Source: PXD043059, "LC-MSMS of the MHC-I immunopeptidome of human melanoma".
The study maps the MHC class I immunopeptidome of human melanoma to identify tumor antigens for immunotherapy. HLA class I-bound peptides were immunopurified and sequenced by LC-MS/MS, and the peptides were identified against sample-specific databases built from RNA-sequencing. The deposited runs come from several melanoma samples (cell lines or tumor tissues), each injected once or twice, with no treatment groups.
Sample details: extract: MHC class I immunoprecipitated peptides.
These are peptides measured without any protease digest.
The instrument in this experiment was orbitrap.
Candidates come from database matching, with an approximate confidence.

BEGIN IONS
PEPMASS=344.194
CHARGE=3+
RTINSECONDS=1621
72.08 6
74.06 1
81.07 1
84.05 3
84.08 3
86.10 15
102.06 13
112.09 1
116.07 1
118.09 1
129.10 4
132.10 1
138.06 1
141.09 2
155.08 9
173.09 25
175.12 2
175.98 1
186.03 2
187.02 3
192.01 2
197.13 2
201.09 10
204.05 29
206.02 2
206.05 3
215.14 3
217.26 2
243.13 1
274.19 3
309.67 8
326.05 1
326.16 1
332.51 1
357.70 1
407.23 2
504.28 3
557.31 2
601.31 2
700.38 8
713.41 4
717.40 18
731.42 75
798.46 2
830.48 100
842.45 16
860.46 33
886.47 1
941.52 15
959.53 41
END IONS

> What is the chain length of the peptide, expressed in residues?
The peptide is 9 residues long.

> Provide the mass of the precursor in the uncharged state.
1029.560 Da, from (m/z − 1.00728) × 3.

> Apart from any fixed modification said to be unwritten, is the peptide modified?
No, nothing to report.

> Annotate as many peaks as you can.
y(1) 118.09, y(2) 274.19, y(4) 504.28, y(6) 717.40, y(7) 830.48, y(8) 959.53, b(2) 201.09, y(6)-NH3 700.38, y(7)-NH3++ 407.23, y(8)-H2O 941.52, a(2) 173.09, int EL-CO 215.14, int EL 243.13, Imm-V 72.08, Imm-T 74.06, Imm-E-H2O 84.05, Imm-L/I 86.10, Imm-E 102.06, Imm-R-NH3 112.09

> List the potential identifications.
AELGRTERV - 0.99

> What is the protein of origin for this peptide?
Copine-1 (CPNE1, Q99829), residues 42 to 50.

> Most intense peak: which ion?
You are looking at y(7) at m/z 830.48, which corresponds to the last 7 residues (LGRTERV), charge 1+.

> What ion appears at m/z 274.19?
m/z 274.19 corresponds to y(2), i.e. the last 2 residues (RV), charge 1+.